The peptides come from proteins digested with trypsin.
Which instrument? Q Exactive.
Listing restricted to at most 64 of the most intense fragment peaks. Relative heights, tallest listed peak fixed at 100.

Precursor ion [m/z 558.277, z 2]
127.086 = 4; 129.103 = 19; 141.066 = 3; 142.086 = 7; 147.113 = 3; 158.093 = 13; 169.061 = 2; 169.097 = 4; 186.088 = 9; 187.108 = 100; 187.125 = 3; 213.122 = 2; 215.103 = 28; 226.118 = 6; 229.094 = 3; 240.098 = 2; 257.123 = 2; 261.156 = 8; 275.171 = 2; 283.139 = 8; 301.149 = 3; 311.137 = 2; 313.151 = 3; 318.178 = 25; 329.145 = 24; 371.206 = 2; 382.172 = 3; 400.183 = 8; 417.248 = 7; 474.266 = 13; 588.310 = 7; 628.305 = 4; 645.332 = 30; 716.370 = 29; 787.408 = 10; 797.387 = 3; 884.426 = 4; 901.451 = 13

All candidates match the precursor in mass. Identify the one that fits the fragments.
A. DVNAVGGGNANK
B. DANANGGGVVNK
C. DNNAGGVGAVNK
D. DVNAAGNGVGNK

D; DVNAAGNGVGNK. b and y ions matched: 8 for A, 2 for B, 2 for C and 13 for D.

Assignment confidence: very high
Labelled peaks: 129.103 -> y1-H2O, 147.113 -> y1, 158.093 -> int(NA-CO), 186.088 -> int(NA), 187.108 -> a2, 215.103 -> b2, 229.094 -> int(GNG), 257.123 -> int(NAA), 261.156 -> y2, 301.149 -> a3, 311.137 -> b3-H2O, 318.178 -> y3, 329.145 -> b3, 382.172 -> b4-H2O, 400.183 -> b4, 417.248 -> y4, 474.266 -> y5, 588.310 -> y6, 628.305 -> y7-NH3, 645.332 -> y7, 716.370 -> y8, 787.408 -> y9, 884.426 -> y10-NH3, 901.451 -> y10